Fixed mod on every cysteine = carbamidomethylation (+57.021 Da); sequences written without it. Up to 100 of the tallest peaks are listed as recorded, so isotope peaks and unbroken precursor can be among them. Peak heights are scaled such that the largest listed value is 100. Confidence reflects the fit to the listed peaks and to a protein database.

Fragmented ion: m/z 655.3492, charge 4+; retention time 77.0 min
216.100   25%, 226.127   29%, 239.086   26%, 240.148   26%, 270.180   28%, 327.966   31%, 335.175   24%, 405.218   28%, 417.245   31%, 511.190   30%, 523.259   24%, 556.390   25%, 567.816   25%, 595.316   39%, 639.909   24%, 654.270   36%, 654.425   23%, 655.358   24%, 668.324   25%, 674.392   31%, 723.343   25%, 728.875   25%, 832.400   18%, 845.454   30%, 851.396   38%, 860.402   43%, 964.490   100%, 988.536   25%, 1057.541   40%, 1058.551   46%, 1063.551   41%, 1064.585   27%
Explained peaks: 595.316 is y5, 845.454 is y7 +LH, 1057.541 is y9 +PD, 728.875 is y13^2, 851.396 is b7, 964.490 is b8 +I, 1063.551 is b9 +V, 1058.551 is y9+i
What it could be:
1) EDVWHALIVVITNAPDLHGYTVR - 90%
Chemical formula: C120H184N32O34; Calculated mass: 2617.3653 Da; Precursor mass error: +0.9 ppm; Intensity explained: 36%; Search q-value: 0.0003; Neutral mass: 2617.368 Da; Stretches of unproven order: E1-L7, I11-A14, P15-D16, L17-H18, G19-R23

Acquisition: The biological material was derived from Arabidopsis thaliana. The sample: extract: IgG bead affinity purification, in-gel tryptic digest. Cleaved with trypsin. Spectrometer: maXis.